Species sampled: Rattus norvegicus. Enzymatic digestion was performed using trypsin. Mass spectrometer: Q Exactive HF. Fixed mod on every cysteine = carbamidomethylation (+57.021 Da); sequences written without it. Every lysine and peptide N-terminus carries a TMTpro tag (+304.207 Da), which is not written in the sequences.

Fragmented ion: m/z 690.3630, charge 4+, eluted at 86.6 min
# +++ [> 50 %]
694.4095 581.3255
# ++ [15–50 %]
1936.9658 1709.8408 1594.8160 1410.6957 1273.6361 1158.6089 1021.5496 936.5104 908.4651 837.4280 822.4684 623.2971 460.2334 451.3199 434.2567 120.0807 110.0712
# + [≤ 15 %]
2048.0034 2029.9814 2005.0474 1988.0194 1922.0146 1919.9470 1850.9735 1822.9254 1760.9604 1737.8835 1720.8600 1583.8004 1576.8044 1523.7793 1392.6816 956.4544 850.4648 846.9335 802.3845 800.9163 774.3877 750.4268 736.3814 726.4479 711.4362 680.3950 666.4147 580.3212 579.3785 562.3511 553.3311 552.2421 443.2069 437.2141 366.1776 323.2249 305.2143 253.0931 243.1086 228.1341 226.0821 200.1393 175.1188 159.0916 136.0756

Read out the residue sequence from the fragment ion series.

The precursor's neutral mass is 2757.423 Da, given m/z 690.3630 and charge 4+.

In the y series, reading runs from the C-terminus and begins at water plus a proton (19.018):
y1 175.1188: +156.1010 = R
y(n) 460.2334: +285.1146 = an open gap
y(n) 623.2971: +163.0637 = Y
y(n) 736.3814: +113.0843 = L/I
y(n) 837.4280: +101.0466 = T
y(n) 908.4651: +71.0371 = A
y(n) 1021.5496: +113.0845 = L/I
y(n) 1158.6089: +137.0593 = H
y(n) 1273.6361: +115.0272 = D
y(n) 1410.6957: +137.0596 = H
y(n) 1523.7793: +113.0836 = L/I
y(n) 1594.8160: +71.0367 = A
y(n) 1709.8408: +115.0248 = D
y(n) 1822.9254: +113.0846 = L/I
y(n) 1936.9658: +114.0404 = N
From the end of the y ladder to the whole peptide (MH+): 821.46 = an open gap

b ions read from the N-terminal end; the starting point is a proton (1.007):
b1 434.2567: +433.2494 = E with the terminal +304.21
b2 581.3255: +147.0688 = F
b3 694.4095: +113.0840 = L/I
b4 822.4684: +128.0589 = Q
b5 936.5104: +114.0420 = N
b(n) 1737.8835: +801.3731 = an open gap
b(n) 1850.9735: +113.0900 = L/I
b(n) 1922.0146: +71.0411 = A

That gives EFLQNLDALHDHLATLY<285.1146>R; these steps do not settle the rest. Each L may be isoleucine.

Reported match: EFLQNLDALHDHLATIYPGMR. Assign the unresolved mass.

PGM accounts for the 285.1146 gap (calc. 285.115).
Calculated mass 2757.423 Da; observed 2757.423 Da.

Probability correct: 99%
Fragment matches: y1 = 175.1188; y4 = 460.2334; y5 = 623.2971; y6 = 736.3814; y7 = 837.4280; y8 = 908.4651; y9 = 1021.5496; y10 = 1158.6089; y11 = 1273.6361; y12 = 1410.6957; y13 = 1523.7793; y14 = 1594.8160; y15 = 1709.8408; y16 = 1822.9254; y17 = 1936.9658; b1 = 434.2567; b2 = 581.3255; b3 = 694.4095; b4 = 822.4684; b5 = 936.5104; b11^2 = 800.9163; b12 = 1737.8835; b13 = 1850.9735; b14 = 1922.0146; y4-NH3 = 443.2069; y12-H2O = 1392.6816; y14-H2O = 1576.8044; y17-NH3 = 1919.9470; y18-NH3 = 2048.0034; b11-NH3 = 1583.8004; b12-NH3 = 1720.8600; b15-H2O = 2005.0474; a2 = 553.3311; a3 = 666.4147; internal NL-CO = 200.1393; internal NL = 228.1341; internal QN = 243.1086; internal HD = 253.0931; internal LHD = 366.1776; internal DALH = 437.2141; imm(H) = 110.0712; imm(F) = 120.0807; imm(Y) = 136.0756; tag ion = 305.2143